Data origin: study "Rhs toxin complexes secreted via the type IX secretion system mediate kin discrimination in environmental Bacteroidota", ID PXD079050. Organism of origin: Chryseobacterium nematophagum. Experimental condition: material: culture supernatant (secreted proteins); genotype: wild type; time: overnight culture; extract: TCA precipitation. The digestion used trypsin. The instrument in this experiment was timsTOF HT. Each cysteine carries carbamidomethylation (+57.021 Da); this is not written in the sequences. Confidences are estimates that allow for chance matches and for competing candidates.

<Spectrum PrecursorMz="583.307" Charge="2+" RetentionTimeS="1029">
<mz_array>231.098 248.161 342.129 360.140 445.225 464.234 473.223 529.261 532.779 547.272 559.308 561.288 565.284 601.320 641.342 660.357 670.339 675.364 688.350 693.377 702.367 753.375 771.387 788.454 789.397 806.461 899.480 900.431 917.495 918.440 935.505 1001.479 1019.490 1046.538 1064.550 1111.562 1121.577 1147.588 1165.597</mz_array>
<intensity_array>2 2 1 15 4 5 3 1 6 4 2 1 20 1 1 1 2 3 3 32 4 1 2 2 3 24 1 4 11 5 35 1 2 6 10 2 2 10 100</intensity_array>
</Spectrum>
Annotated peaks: 231.098 [b2]; 248.161 [y2]; 342.129 [b3-H2O]; 360.140 [b3]; 464.234 [y4]; 473.223 [b4]; 532.779 [y9 2+]; 547.272 [y5-H2O]; 565.284 [y5]; 601.320 [b5]; 675.364 [y6-H2O]; 693.377 [y6]; 702.367 [b6]; 771.387 [b7-H2O]; 788.454 [y7-H2O]; 789.397 [b7]; 806.461 [y7]; 900.431 [b8-H2O]; 917.495 [y8-H2O]; 918.440 [b8]; 935.505 [y8]; 1001.479 [b9-H2O]; 1019.490 [b9]; 1046.538 [y9-H2O]; 1064.550 [y9]; 1165.597 [precursor]
Top hit: TEEIKTSETK
Est. probability: 99%
PTMs: none | Explained intensity: 91% | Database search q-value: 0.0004 | Protein's organism: Chryseobacterium nematophagum | Specificity: one end was not made by the enzyme